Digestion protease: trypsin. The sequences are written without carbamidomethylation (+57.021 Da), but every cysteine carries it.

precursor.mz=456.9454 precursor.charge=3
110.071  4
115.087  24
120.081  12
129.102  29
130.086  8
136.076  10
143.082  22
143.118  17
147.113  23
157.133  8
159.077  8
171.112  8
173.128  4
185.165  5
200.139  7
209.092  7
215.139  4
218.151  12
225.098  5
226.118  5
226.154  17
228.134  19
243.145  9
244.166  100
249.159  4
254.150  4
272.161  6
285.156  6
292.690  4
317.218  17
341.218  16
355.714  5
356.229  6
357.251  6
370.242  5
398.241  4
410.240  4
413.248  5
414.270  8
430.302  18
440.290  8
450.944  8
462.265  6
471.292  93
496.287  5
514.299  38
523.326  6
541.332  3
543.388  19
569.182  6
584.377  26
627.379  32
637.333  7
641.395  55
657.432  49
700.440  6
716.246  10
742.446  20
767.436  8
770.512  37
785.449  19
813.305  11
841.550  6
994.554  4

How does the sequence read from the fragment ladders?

The precursor is at m/z 456.9454, its charge is 3+, and its neutral mass is 1367.814 Da.

y ladder as read from the C-terminus, with water plus a proton (19.018) as the base:
y1 147.113: +128.095 = K
y2 244.166: +97.053 = P
y3 357.251: +113.085 = L/I
y4 414.270: +57.019 = G
y5 471.292: +57.022 = G
y6 584.377: +113.085 = L/I
y7 641.395: +57.018 = G
y8 742.446: +101.051 = T
Between the last y ion and the whole peptide (MH+): 626.38 = a stretch of undetermined residues

b series, read from the N-terminus, beginning at a proton (1.007):
b2 243.145: +242.138 = a gap consistent with E + L/I, or K + N
b3 356.229: +113.084 = L/I
b5 514.299: +158.070 = a gap consistent with A + S, or G + T
b6 627.379: +113.080 = L/I
b8 785.449: +158.070 = a gap consistent with A + S, or G + T

Reading, N- to C-terminus: {242.138}L{158.070}LTGLGGLPK (unresolved stretches are given as masses). L = Leu or Ile.

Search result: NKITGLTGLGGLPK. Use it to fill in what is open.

- NK: calculated 242.138, observed 242.138
- TG: calculated 158.069, observed 158.070
Total: 1367.814 Da calculated, 1367.814 Da from the precursor.

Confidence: confident, 99%
Interpreted peaks:
- 129.102: y(1)-H2O
- 130.086: y(1)-NH3
- 143.118: internal GL-CO
- 147.113: y(1)
- 159.077: internal TG
- 171.112: internal GL
- 215.139: internal IT
- 226.118: b(2)-NH3
- 226.154: y(2)-H2O
- 228.134: internal GLG
- 243.145: b(2)
- 244.166: y(2)
- 254.150: internal ITG-H2O
- 272.161: internal ITG
- 285.156: internal GLGG
- 292.690: y(6)(2+)
- 341.218: internal LGGL
- 355.714: b(7)-H2O(2+)
- 356.229: b(3)
- 357.251: y(3)
- 414.270: y(4)
- 450.944: prec-H2O(3+)
- 471.292: y(5)
- 496.287: b(5)-H2O
- 514.299: b(5)
- 584.377: y(6)
- 627.379: b(6)
- 641.395: y(7)
- 742.446: y(8)
- 767.436: b(8)-H2O
- 785.449: b(8)
Probable co-eluting peptide: AALNIIVAK, 2+, precursor 456.80. Ions: b(2) 143.082, y(2) 218.151, y(3) 317.218, y(4) 430.302, y(5) 543.388, y(6) 657.432, y(7) 770.512, y(8) 841.550